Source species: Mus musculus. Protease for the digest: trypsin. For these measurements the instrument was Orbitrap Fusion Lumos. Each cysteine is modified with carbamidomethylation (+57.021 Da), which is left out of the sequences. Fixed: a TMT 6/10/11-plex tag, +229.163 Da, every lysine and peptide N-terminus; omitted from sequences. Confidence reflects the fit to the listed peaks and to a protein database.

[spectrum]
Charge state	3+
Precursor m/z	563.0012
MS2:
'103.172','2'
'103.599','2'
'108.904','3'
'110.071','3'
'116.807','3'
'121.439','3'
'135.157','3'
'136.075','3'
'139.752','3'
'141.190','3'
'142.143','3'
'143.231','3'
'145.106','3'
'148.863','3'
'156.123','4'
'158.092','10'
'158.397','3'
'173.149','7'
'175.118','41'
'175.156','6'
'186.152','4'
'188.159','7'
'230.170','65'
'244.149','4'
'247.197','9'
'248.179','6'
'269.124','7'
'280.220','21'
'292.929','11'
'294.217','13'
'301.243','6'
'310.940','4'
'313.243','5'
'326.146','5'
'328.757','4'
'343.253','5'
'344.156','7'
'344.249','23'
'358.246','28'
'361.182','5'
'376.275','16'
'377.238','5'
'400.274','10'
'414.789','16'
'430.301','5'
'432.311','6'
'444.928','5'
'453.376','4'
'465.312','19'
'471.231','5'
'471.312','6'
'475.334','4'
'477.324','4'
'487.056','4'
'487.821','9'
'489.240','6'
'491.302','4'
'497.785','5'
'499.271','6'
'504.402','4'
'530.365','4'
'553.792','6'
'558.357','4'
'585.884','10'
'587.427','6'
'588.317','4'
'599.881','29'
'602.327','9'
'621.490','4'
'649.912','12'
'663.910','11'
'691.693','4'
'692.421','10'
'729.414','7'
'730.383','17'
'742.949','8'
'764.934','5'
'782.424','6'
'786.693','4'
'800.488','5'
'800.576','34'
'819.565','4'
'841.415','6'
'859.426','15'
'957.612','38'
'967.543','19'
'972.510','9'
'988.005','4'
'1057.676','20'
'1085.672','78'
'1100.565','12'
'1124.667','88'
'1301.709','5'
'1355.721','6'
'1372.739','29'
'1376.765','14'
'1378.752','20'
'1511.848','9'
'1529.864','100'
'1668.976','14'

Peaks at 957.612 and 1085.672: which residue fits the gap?
The gap comes to 128.060. The residue that fits is glutamine (Q), residue mass 128.059.

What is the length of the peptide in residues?
Residues: 10.

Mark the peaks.
y1 +R 175.12, y3 +GE 361.18, y4 +Q 489.24, y5 +L 602.33, y6 +Q 730.38, y7 +E 859.43, y8 +L 972.51, y9 +Q 1100.57, b1 +K 587.43, b1++ 294.22, b2++ +Q 358.25, b3++ +L 414.79, b4 +E 957.61, b5 +Q 1085.67, b6++ +L 599.88, b7++ +Q 663.91, b8++ +G 692.42, y1-NH3 158.09, y3-NH3 344.16, y4-H2O 471.23, y7-H2O 841.42, a3 800.58, a5 1057.68, cleaved tag 230.17

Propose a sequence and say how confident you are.
- KQLEQLQGER (confidence 99%)